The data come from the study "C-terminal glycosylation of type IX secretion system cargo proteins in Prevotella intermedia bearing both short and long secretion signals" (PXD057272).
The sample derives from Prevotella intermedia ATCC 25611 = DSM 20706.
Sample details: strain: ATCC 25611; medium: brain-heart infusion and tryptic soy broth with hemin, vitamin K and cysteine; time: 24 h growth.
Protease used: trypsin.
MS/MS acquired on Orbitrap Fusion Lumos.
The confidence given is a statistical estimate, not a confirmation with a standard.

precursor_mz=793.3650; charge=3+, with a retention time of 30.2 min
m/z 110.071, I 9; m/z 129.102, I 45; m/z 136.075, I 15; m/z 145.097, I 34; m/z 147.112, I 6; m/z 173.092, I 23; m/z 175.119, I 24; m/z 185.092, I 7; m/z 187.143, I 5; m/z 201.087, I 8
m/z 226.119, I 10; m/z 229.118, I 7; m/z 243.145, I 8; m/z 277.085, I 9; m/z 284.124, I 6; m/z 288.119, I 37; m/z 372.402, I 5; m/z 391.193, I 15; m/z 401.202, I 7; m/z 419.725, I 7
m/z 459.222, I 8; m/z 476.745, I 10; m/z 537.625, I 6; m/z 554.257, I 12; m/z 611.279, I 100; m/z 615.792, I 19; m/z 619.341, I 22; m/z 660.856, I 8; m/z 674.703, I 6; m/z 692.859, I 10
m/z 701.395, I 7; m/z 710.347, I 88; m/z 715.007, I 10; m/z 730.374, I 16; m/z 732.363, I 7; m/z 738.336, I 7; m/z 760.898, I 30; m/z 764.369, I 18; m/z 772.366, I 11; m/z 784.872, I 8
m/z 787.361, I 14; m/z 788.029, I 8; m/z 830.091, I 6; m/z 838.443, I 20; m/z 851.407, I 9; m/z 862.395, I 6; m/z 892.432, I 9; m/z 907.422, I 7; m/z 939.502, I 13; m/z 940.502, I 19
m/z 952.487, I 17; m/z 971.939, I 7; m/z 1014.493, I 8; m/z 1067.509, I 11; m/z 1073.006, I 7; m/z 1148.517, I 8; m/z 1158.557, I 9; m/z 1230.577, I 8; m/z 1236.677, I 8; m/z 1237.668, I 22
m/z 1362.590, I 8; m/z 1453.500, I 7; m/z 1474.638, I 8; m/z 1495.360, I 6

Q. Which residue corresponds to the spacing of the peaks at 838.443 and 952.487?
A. The step is 114.044; asparagine (N) has residue mass 114.043 and matches it.

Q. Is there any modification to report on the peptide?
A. Yes, list oxidation on M5.

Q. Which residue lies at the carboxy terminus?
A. It is arginine (R).

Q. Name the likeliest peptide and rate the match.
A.
  TADLM[+15.9949]EKVEDYDNKVGYSER: 99%

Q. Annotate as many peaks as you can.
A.
Y immonium 136.08
a2 145.10
b2 173.09
y1 175.12
int(DL) 229.12
int(NK) 243.15
int(M[+15.9949]E) 277.09
b3 288.12
y3 391.19
b4 401.20
y7²⁺ 419.73
y8²⁺ 476.75
y4 554.26
y5 611.28
y10²⁺ 615.79
y6 710.35
y13²⁺ 787.36
y7 838.44
y14²⁺ 851.41
y15-NH3²⁺ 907.42
y8 952.49
y9 1067.51
b10 1148.52
y10 1230.58
y12 1474.64

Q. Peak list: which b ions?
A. b2, b3, b4 and b10.